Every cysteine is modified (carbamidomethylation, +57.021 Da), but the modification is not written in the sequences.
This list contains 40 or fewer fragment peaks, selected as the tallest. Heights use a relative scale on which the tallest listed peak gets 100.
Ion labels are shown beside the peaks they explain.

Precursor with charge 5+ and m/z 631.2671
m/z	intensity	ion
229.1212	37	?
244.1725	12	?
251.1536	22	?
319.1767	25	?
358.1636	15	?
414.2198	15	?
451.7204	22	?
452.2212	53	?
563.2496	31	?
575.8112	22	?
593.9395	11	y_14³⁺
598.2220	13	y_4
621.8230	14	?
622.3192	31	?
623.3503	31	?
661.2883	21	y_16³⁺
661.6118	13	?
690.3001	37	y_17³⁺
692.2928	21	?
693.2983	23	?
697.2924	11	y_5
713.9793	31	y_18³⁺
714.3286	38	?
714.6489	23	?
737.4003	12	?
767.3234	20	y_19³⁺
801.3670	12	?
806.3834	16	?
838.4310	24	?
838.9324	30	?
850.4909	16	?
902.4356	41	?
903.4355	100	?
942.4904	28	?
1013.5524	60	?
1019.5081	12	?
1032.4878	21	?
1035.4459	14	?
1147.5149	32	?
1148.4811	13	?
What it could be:
1) YGLEECTCASSDGKDDKELCHVCCMK - uncertain, 60%

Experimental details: The sample under study is from Homo sapiens. Conditions of this sample: strain: HK-2; material: cells. The sample was digested using trypsin. The instrument in this experiment was Q Exactive; ions were fragmented by HCD.